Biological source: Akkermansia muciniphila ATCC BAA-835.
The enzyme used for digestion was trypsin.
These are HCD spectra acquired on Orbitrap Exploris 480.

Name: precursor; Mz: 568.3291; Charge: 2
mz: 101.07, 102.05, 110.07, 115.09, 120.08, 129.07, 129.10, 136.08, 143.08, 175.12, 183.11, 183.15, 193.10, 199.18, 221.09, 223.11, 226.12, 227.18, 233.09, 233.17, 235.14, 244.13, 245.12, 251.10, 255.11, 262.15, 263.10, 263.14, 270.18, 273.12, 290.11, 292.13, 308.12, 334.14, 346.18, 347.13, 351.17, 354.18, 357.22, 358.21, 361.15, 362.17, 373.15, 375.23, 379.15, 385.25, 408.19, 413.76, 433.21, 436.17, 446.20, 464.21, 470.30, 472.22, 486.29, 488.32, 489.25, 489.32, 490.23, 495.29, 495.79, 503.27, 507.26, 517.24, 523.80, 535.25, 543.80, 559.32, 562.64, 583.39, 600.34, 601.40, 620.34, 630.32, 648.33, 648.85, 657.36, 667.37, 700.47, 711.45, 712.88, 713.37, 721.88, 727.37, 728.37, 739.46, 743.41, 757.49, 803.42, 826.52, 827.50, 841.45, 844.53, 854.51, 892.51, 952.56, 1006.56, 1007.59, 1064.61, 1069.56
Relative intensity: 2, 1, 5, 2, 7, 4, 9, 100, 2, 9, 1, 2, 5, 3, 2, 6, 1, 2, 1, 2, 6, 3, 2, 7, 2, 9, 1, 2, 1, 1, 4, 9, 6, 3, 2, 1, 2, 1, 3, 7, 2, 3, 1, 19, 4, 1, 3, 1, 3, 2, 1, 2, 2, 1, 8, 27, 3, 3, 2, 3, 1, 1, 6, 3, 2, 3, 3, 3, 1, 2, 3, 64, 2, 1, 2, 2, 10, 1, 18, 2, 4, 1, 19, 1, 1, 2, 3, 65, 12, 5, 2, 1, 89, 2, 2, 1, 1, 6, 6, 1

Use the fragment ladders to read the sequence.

The neutral mass calculated from the precursor m/z 568.3291 and charge 2+ is 1134.644 Da.

y ions in order from the C-terminus, measured from water plus a proton (19.018):
y1 175.12: +156.10 = R
y2 262.15: +87.03 = S
y3 375.23: +113.08 = L/I
y4 488.32: +113.09 = L/I
y5 601.40: +113.08 = L/I
y6 700.47: +99.07 = V
y7 757.49: +57.02 = G
y8 844.53: +87.04 = S
y9 1007.59: +163.06 = Y
y10 1064.61: +57.02 = G
Last y ion to whole peptide (MH+): 71.04 = A

b fragments, read from the N-terminus, starting with one proton (1.007):
b 129.07: +128.06 = a gap that could be Q, or A + G
b 292.13: +163.06 = Y
b 535.25: +243.12 = a gap that could be D + K, or G + W, or R + S
b 648.33: +113.08 = L/I

Result: AGYSGVLILSR, 1134.640 Da (calculated). The masses do not tell L from I, so that choice is not read from the ladders.

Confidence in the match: 99%
Fragment annotation:
101.07  a2
129.07  b2
136.08  imm(Y)
175.12  y1
193.10  int. GY-CO
199.18  int. LI-CO
221.09  int. GY
223.11  int. YS-CO
226.12  int. SGV-H2O
227.18  int. LI
233.09  int. YS-H2O
244.13  int. SGV
245.12  y2-NH3
251.10  int. YS
262.15  y2
270.18  int. GVL
290.11  int. GYS-H2O
292.13  b3
308.12  int. GYS
357.22  int. SGVL
358.21  y3-NH3
361.15  b4-H2O
375.23  y3
413.76  y8-H2O++
488.32  y4
495.29  y9-H2O++
495.79  y9-NH3++
507.26  a6
517.24  b6-H2O
523.80  y10-H2O++
535.25  b6
559.32  prec-H2O++
583.39  y5-H2O
601.40  y5
620.34  a7
630.32  b7-H2O
648.33  b7
700.47  y6
743.41  b8-H2O
757.49  y7
826.52  y8-H2O
827.50  y8-NH3
844.53  y8
1007.59  y9
1064.61  y10